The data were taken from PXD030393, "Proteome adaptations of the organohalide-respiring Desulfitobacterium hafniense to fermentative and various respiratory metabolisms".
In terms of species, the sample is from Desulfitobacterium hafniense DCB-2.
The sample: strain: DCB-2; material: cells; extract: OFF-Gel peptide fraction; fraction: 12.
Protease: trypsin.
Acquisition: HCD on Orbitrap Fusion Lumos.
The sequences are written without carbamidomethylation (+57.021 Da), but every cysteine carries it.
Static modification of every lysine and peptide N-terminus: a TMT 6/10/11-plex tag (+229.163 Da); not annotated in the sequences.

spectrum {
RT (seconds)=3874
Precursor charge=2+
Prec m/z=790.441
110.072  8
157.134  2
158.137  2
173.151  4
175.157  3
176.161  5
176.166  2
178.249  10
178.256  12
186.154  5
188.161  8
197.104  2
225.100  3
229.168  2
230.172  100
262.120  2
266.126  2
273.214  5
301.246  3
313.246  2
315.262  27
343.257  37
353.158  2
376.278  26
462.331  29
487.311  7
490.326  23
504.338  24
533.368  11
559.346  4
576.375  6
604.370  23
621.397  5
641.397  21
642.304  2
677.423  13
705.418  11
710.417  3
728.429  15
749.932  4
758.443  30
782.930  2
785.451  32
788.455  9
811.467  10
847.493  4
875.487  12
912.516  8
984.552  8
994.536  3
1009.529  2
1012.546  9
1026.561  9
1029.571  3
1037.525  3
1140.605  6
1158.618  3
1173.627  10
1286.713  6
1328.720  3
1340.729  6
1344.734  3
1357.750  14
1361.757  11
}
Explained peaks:
376.278 → y1
504.338 → y2
641.397 → y3
728.429 → y4
343.257 → b1
490.326 → b2
604.370 → b3
705.418 → b4
487.311 → y2-NH3
710.417 → y4-H2O
811.467 → y5-CH4SO
912.516 → y6-CH4SO
1026.561 → y7-CH4SO
1173.627 → y8-CH4SO
788.455 → b5-CH4SO
875.487 → b6-CH4SO
1012.546 → b7-CH4SO
1140.605 → b8-CH4SO
315.262 → a1
462.331 → a2
576.375 → a3
677.423 → a4
758.443 → parent-CH4SO++
353.158 → SHQ internal
110.072 → imm(H)
230.172 → cleaved tag
Best candidate: LFNTM[Oxidation]SHQK [firm]
Backbone bonds with an ion: 8 of 8; Residues whose order the peaks leave open: none